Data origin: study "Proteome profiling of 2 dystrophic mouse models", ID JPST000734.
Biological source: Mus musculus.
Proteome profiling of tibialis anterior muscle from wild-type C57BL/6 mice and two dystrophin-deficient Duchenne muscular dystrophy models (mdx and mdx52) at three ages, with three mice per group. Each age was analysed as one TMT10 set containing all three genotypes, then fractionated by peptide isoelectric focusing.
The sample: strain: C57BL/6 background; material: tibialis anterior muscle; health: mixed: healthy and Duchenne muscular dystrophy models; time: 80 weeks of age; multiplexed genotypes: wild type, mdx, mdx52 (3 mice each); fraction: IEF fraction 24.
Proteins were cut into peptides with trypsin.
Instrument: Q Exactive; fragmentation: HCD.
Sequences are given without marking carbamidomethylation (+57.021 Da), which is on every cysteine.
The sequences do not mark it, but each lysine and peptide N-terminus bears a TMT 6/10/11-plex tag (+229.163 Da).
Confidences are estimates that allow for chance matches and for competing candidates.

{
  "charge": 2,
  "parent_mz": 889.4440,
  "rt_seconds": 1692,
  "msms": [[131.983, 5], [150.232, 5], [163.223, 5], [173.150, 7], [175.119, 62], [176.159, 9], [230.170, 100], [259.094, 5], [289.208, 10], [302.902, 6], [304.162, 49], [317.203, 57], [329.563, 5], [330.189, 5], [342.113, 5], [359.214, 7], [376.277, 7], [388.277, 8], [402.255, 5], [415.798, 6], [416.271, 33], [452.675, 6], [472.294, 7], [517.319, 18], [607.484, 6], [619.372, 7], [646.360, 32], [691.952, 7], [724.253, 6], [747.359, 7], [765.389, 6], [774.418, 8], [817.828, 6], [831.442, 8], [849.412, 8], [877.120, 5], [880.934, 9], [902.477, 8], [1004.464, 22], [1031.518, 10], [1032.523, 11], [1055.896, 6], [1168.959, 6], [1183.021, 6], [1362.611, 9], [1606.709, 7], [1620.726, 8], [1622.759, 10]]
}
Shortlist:
1. SVTEQGAELSNEER, 0.99
Formula: C69[13C]4H121N20[15N]O30; Theoretical neutral mass: 1776.8693 Da; Matched intensity: 71%; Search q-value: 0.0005; Measured neutral mass: 1776.873 Da
Fragment assignments:
mz,ion
230.170,cleaved tag
175.119,y1
317.203,b1
304.162,y2
416.271,b2
646.360,b4
1004.464,y9
517.319,b3
1032.523,b8 iso1
289.208,a1
1031.518,b8
880.934,parent-17^2
1362.611,y12
831.442,b6
902.477,b7
388.277,a2
774.418,b5
747.359,y6
259.094,EE internal